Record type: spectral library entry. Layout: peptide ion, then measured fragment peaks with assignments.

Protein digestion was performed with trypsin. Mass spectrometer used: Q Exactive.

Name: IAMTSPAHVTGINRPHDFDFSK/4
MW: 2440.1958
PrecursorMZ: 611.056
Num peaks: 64
103.811 4
104.053 32 imm. M
110.071 25 imm. H
120.081 10 imm. F
122.234 4
127.086 21
127.604 5
129.102 25 y1-H2O
130.086 15 y1-NH3
139.466 5
147.112 27 y1
157.133 100 a2
160.078 14
161.091 5 TS-CO internal
169.096 5 PA internal
171.075 10 TS-H2O internal
175.089 24 AM-CO internal
185.091 4 SP internal
185.128 85 b2
189.086 4 TS internal
203.084 15 AM internal
205.100 10 MT-CO internal
208.351 5
209.103 5 AH internal
209.139 7 HV-CO internal
215.084 10 MT-H2O internal
216.133 5 y2-H2O
220.420 5
233.095 4 MT internal
233.577 6
234.144 16 y2
237.135 5 HV internal
247.943 5
263.676 4
300.027 6
321.066 10
344.408 15
370.375 9
370.428 3
373.154 5
381.213 33 y3
393.186 5 SPAH internal
399.403 4
399.460 5
405.224 8 PAHV internal
432.044 6
468.779 6
496.236 4 y4
510.415 4
593.302 5
625.280 4
643.305 13 y5
767.377 3 y13++
816.912 5 y14++
885.438 6 y15++
921.443 3
969.479 6 y17++
969.983 10 y17++ 13C
970.470 4
992.446 5 y8
1013.483 5
1064.009 4
1153.533 7
1534.709 4
Posterior probability: 0.99

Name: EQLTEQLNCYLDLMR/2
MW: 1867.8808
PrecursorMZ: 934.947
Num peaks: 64
101.071 10 imm. Q
102.055 20 a1
129.066 46
129.102 6
136.075 14 imm. Y
147.076 23
175.118 41 y1
183.149 19
185.128 8
187.144 14 LT-CO internal
197.128 22 LT-H2O internal
203.103 6 TE-CO internal
211.144 13
212.103 12
213.087 17 TE-H2O internal
214.118 8
215.139 20 LT internal
223.071 8
231.097 13 TE internal
240.098 60 b2-H2O
241.083 11 b2-NH3
258.109 43 b2
321.169 5
325.187 9
326.170 5
340.187 7
344.512 10
353.182 30 b3-H2O
359.156 13 TEQ internal
370.495 7
371.192 26 b3
419.192 7
419.242 59 y3
436.218 55
437.210 14
454.228 45 b4-H2O
455.225 12
472.239 16 b4
534.269 31 y4
565.261 23
583.272 20 b5-H2O
601.283 7 b5
647.355 14 y5
656.410 9
810.417 19 y6
824.410 6 b7-H2O
884.517 8
913.424 37 y7
1010.441 11 y8-NH3
1013.558 8
1027.467 100 y8
1029.459 11
1123.524 6 y9-NH3
1140.551 80 y9
1223.700 15
1250.604 7 y10-H2O
1251.585 20 y10-NH3
1268.610 52 y10
1379.640 6 y11-H2O
1380.628 7 y11-NH3
1397.653 37 y11
1481.675 6 y12-NH3
1498.698 45 y12
1611.781 20 y13
Posterior probability: 0.99

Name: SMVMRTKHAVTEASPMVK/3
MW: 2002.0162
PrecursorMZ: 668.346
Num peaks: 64
103.821 17
110.071 46 imm. H
112.051 75
112.472 16
117.205 17
122.251 15
127.621 29
129.102 54 y1-H2O
130.086 44 y1-NH3
136.061 20
136.076 39
139.482 29
143.081 37
146.053 19
147.112 77 y1
149.044 20
152.056 35
153.088 21
157.133 17
167.055 19
187.010 22
191.084 49 a2
197.250 21
200.103 37
208.376 20
219.080 32 b2
220.446 29
225.043 19
233.604 33
247.964 23
263.725 22
281.007 30
300.038 31
321.075 18
321.117 34
344.449 85
344.487 21
355.070 31
359.028 100
361.025 43
370.420 54
399.445 17
399.501 29
429.085 35
430.088 47
431.084 24
432.081 37
468.813 26
474.274 38 y4
477.239 39 b8-H2O++
507.764 15 y10-H2O++
521.766 28 b9++
557.962 17
561.302 17 y5
571.300 19 b10++
612.341 18
632.342 17 y6
824.455 17
834.433 31 b7
847.468 32
862.432 83 y8
930.529 28
961.491 32 y9
1032.535 22 y10
Posterior probability: 0.99

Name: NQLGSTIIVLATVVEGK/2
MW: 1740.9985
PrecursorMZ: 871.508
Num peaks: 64
101.071 5 imm. Q
115.050 13
120.081 18
129.065 6
129.102 10 y1-H2O
132.076 80
136.075 7
139.506 5
147.112 5 y1
159.091 5
183.148 10
184.071 9
198.087 6
201.123 5 TV internal
204.134 21 y2
209.055 18
211.143 7
215.114 6 a2
225.098 5 b2-H2O
226.082 52 b2-NH3
233.164 10
233.633 4
243.108 100 b2
333.177 6 y3
339.164 6 b3-NH3
344.479 6
344.527 5
356.192 43 b3
378.176 4
396.187 14 b4-NH3
399.567 4
413.213 15 b4
432.172 4
432.244 28 y4
452.211 5
454.264 6
466.302 6
472.275 4
484.313 5
531.312 13 y5
548.240 6
549.234 5
565.273 7
566.255 8
569.305 4
571.344 8
578.228 5
579.383 7
583.283 7 b6-H2O
597.404 4
632.361 18 y6
679.341 4
703.397 14 y7
816.481 19 y8
838.507 5
905.441 5
915.548 31 y9
937.574 8
1028.631 47 y10
1141.716 21 y11
1242.761 12 y12
1329.793 8 y13
1386.818 26 y14
1499.896 17 y15
Posterior probability: 0.99